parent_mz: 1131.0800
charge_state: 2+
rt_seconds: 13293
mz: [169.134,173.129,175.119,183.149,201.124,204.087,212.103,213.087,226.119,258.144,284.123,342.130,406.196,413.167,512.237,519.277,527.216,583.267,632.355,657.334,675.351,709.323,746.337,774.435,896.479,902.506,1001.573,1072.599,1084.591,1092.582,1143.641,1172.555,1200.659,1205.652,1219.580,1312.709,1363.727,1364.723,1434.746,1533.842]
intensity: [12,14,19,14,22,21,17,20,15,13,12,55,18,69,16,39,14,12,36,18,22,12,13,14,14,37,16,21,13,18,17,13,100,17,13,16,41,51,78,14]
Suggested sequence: SINPDEAVAYGAAVQAAILSGDK as its M+1 isotope (prob. 90%)
Theoretical neutral mass: 2259.1383 Da
Explained intensity: 72%
Bonds covered: 13 of 22
Taxon: Homo sapiens
Order taken from the database: S1-I2, N3-A7, S20-K23
Identified fragments:
m/z 406.196: y4
m/z 519.277: y5
m/z 632.355: y6
m/z 774.435: y8
m/z 902.506: y9
m/z 1001.573: y10
m/z 1072.599: y11
m/z 1143.641: y12
m/z 1200.659: y13
m/z 1363.727: y14
m/z 1434.746: y15
m/z 1533.842: y16
m/z 201.124: b2
m/z 709.323: b7-H2O
m/z 173.129: a2
m/z 212.103: int. NP
m/z 213.087: int. PD
m/z 258.144: int. LSG
m/z 342.130: int. PDE
m/z 413.167: int. PDEA
m/z 512.237: int. PDEAV
m/z 1364.723: y14 13C

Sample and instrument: The material is from Homo sapiens. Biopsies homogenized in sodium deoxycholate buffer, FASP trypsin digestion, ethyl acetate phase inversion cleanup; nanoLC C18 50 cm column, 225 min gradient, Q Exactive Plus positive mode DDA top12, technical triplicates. Conditions of this sample: material: colon mucosa biopsy (sigmoid); clinical group: ulcerative colitis (non-inflamed tissue); method: nanoLC C18, Q Exactive Plus, positive DDA, label-free. The proteins were cleaved with trypsin. Ions fragmented via HCD.